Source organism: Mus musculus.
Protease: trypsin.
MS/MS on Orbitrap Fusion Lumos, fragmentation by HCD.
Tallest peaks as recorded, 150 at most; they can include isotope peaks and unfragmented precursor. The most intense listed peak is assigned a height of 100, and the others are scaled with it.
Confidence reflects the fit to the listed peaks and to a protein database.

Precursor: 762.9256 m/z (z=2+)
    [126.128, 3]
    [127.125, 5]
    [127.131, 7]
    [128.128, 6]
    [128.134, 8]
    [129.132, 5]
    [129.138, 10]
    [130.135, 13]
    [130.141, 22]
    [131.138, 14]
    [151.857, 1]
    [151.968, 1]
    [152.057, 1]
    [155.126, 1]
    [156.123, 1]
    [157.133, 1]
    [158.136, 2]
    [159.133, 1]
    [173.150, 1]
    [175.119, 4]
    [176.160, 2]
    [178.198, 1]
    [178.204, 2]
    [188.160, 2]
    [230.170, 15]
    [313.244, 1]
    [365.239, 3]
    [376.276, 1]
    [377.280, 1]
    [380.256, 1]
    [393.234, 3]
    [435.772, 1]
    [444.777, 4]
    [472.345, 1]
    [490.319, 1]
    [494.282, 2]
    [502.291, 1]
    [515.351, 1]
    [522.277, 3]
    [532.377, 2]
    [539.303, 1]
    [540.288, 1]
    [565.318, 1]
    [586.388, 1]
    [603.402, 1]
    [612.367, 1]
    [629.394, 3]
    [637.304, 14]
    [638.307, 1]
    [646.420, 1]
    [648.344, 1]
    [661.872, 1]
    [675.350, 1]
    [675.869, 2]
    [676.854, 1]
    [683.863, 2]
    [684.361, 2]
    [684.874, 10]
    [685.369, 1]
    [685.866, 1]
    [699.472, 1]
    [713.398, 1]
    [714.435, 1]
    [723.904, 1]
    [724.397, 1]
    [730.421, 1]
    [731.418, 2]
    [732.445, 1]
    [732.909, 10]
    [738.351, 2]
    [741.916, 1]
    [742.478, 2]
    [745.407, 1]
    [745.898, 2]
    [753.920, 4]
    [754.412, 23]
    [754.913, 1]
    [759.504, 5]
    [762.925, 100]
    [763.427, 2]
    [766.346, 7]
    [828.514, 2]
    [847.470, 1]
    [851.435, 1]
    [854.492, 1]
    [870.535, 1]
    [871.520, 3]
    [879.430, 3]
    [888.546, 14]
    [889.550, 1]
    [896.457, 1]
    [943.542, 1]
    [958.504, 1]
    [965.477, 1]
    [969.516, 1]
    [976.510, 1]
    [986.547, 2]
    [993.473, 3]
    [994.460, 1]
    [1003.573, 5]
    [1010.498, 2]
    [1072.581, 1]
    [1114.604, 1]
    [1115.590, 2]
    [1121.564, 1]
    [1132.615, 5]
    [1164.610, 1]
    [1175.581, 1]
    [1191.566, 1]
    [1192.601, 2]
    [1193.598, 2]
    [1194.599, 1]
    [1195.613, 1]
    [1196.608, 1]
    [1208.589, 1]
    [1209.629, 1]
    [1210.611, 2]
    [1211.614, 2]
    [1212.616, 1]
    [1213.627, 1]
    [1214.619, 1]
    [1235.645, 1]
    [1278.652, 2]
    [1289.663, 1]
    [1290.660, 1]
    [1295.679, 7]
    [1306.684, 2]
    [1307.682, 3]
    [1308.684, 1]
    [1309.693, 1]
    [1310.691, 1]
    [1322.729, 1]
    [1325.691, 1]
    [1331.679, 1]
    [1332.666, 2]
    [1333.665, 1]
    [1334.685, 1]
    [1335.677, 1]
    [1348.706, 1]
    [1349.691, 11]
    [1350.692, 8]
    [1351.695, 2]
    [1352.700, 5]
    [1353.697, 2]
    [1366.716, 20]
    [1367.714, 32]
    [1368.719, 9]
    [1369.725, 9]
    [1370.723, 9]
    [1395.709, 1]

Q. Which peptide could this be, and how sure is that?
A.
- (tmt)-YEDEINK(tmt)R: 0.99

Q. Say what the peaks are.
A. 126.128 -> tag reporter; 127.125 -> tag reporter; 127.131 -> tag reporter; 128.128 -> tag reporter; 128.134 -> tag reporter; 129.132 -> tag reporter; 129.138 -> tag reporter; 130.135 -> tag reporter; 130.141 -> tag reporter; 131.138 -> tag reporter; 175.119 -> y(1); 230.170 -> whole tag; 365.239 -> a(1); 380.256 -> y(4)++; 393.234 -> b(1); 435.772 -> y(5)-H2O++; 444.777 -> y(5)++; 494.282 -> a(2); 502.291 -> y(6)++; 515.351 -> y(2)-NH3; 522.277 -> b(2); 532.377 -> y(2); 629.394 -> y(3)-NH3; 637.304 -> b(3); 638.307 -> b(3) isotope; 646.420 -> y(3); 675.869 -> b(7)++; 714.435 -> EINK(tmt) internal; 738.351 -> a(4); 742.478 -> y(4)-NH3; 753.920 -> p-H2O++; 754.412 -> p-NH3++; 754.913 -> p-NH3++ isotope; 759.504 -> y(4); 762.925 -> p++; 763.427 -> p++ isotope; 766.346 -> b(4); 851.435 -> a(5); 870.535 -> y(5)-H2O; 871.520 -> y(5)-NH3; 879.430 -> b(5); 888.546 -> y(5); 889.550 -> y(5) isotope; 965.477 -> a(6); 986.547 -> y(6)-NH3; 993.473 -> b(6); 1003.573 -> y(6); 1114.604 -> y(7)-H2O; 1115.590 -> y(7)-NH3; 1132.615 -> y(7)

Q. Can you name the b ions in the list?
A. b1, b2, b3, b4, b5, b6 and b7.